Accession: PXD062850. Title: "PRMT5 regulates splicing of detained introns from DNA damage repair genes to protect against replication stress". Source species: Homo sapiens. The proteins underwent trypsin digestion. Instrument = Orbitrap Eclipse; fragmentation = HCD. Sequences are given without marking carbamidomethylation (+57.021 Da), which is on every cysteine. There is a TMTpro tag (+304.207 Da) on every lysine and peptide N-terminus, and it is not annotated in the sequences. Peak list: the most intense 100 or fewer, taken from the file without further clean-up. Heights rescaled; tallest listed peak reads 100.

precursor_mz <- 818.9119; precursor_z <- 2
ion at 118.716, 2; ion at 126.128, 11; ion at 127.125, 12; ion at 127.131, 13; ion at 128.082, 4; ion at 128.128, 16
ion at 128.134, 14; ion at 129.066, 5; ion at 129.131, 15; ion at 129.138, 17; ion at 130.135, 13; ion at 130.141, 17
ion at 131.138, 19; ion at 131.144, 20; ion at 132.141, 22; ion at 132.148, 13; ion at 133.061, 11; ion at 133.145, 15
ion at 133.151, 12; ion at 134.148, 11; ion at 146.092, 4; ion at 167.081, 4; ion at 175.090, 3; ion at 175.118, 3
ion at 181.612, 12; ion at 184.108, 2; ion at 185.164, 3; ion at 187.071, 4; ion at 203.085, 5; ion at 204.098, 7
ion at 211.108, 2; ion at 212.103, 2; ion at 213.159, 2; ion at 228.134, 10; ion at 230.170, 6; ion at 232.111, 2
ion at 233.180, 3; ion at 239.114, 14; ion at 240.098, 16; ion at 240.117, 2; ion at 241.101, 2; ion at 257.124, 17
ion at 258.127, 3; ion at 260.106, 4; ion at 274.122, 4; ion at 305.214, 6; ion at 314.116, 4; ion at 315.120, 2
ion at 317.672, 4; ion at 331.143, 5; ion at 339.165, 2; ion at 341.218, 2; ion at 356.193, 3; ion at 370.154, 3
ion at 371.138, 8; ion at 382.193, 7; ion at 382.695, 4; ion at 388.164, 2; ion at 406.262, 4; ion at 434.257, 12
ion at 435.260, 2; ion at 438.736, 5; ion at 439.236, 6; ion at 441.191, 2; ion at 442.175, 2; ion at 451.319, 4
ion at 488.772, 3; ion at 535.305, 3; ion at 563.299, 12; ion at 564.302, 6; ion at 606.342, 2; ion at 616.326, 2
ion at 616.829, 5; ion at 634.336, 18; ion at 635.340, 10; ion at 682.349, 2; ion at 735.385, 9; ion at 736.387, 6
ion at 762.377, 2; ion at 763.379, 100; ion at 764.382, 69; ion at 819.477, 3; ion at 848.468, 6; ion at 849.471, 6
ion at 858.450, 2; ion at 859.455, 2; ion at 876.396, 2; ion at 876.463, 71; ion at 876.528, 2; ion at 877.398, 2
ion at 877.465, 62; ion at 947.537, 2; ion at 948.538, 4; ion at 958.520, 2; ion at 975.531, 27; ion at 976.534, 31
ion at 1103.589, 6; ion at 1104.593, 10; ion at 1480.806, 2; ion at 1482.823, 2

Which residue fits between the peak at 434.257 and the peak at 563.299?
The gap amounts to 129.042; the matching residue is glutamate (E) at residue mass 129.043.

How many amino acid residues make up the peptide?
The peptide has 12 residues.

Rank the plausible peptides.
EEAELVQQMAAN
Estimated probability: 0.99
Close rivals: none found

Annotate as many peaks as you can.
reporter ion at 126.128 | reporter ion at 127.125 | reporter ion at 127.131 | reporter ion at 128.128 | reporter ion at 128.134 | reporter ion at 129.131 | reporter ion at 129.138 | reporter ion at 130.135 | reporter ion at 130.141 | reporter ion at 131.138 | reporter ion at 131.144 | reporter ion at 132.141 | reporter ion at 132.148 | reporter ion at 133.145 | reporter ion at 133.151 | reporter ion at 134.148 | int. MA-CO at 175.090 | int. LV-CO at 185.164 | y2-NH3 at 187.071 | int. MA at 203.085 | y2 at 204.098 | int. LV at 213.159 | int. VQ at 228.134 | int. QM-CO at 232.111 | y3-H2O at 257.124 | y3-H2O 13C at 258.127 | int. QM at 260.106 | int. MAA at 274.122 | cleaved tag at 305.214 | int. QMA at 331.143 | int. LVQ at 341.218 | int. VQQ at 356.193 | y4-H2O at 388.164 | a1 at 406.262 | b1 at 434.257 | b1 13C at 435.260 | a2 at 535.305 | b2 at 563.299 | b2 13C at 564.302 | a3 at 606.342 | b3-H2O at 616.326 | b3 at 634.336 | b3 13C at 635.340 | a4 at 735.385 | a4 13C at 736.387 | b4 at 763.379 | b4 13C at 764.382 | a5 at 848.468 | a5 13C at 849.471 | b5-H2O at 858.450 | b5 at 876.463 | b5 13C at 877.465 | a6 at 947.537 | b6 at 975.531 | b6 13C at 976.534 | b7 at 1103.589

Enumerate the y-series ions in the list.
y2.

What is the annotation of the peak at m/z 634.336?
Identity of m/z 634.336: b3 - the first 3 residues (EEA), charge 1+.

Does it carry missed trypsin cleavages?
Missed sites: 0.

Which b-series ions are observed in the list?
b1, b2, b3, b4, b5, b6 and b7.